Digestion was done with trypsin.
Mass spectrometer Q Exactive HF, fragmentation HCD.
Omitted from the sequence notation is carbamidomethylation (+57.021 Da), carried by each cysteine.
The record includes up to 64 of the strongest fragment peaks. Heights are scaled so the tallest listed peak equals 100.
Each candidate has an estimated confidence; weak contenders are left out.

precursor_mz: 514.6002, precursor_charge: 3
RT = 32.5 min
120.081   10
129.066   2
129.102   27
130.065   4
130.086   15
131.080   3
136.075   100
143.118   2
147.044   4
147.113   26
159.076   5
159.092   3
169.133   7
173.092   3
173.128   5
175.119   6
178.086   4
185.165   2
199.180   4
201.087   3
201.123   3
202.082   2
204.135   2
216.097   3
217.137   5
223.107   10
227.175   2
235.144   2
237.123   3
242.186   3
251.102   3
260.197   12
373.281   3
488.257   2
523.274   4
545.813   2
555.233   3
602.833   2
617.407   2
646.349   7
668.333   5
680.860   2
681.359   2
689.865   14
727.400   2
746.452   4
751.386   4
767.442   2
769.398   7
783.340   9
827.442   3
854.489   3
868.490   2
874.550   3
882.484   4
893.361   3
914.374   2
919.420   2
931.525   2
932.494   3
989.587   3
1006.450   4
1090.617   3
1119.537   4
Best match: YSSNTDKEMLLLK, 0.99
Molecular formula: C67H112N16O23S; Explained intensity: 62%; Cleavages seen: 10 of 12; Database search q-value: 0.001; Measured neutral mass: 1540.779 Da
Annotation: y1-H2O at 129.102, y1-NH3 at 130.086, Imm-Y at 136.075, y1 at 147.113, int(LL-CO) at 199.180, int(SN) at 202.082, int(NT) at 216.097, a2 at 223.107, int(LL) at 227.175, y2-H2O at 242.186, b2 at 251.102, y2 at 260.197, y3 at 373.281, y9^2 at 545.813, y10^2 at 602.833, y5 at 617.407, y11^2 at 646.349, y12-H2O^2 at 680.860, y12-H2O^2 M+1 at 681.359, y12^2 at 689.865, y6 at 746.452, y7 at 874.550, y9 at 1090.617